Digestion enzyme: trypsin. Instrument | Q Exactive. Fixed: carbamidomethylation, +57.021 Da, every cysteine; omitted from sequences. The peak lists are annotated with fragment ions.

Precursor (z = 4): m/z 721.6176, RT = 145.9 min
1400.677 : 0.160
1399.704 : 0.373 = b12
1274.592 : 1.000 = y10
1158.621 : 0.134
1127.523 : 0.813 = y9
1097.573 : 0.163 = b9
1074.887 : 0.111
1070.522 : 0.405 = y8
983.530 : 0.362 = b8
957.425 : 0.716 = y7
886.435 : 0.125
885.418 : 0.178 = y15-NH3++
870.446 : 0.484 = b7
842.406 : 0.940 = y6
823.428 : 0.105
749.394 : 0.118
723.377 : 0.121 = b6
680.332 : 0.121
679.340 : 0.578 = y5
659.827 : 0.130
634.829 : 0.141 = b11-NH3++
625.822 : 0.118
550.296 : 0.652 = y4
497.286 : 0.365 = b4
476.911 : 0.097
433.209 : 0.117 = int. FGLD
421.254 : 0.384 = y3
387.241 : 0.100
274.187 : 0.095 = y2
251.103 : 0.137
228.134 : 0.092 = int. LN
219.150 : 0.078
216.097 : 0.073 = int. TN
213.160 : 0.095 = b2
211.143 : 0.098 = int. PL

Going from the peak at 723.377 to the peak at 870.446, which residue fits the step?
Measured gap 147.069 versus residue mass 147.068: a match to phenylalanine (F).

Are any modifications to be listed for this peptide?
The answer is no.

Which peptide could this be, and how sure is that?
VIFHPEFLNSTNPLFGLDYEEFVR (very high, 99%)